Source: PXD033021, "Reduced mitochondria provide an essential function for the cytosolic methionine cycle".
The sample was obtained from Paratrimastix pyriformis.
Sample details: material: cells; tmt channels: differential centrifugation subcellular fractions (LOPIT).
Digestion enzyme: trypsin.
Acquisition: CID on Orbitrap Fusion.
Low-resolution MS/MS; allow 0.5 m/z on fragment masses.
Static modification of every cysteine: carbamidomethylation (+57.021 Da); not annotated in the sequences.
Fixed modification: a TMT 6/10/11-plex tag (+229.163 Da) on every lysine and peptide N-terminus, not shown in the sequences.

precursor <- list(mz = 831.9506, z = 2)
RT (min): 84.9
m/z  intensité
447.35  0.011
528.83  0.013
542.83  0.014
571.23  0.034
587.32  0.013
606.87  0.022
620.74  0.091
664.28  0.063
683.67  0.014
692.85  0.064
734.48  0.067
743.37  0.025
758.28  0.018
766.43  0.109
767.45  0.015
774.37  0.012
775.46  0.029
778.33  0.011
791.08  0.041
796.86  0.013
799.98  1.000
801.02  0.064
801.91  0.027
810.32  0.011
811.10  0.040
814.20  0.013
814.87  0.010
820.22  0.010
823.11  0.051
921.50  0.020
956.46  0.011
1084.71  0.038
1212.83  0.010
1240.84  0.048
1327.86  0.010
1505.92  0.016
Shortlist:
#1 KGNYYGVSGM[+15.9949]L: 99%
Error: +0.8 ppm
Cleavages seen: 7 of 10
Protein: NAD(P) transhydrogenase, mitochondrial (PAPYR_8461, B0F474)
Protein positions: 47-57
Species: Paratrimastix pyriformis
Precursor neutral mass: 1661.887 Da
Peptide ends: one end was not made by the enzyme
Ion assignments:
ion	m/z
b10(2+)	766.43
b7(2+)	620.74
b9(2+)	692.85
b8(2+)	664.28
prec-H2O(2+)	823.11
b7	1240.84
b5	1084.71
b6(2+)	571.23
b4	921.50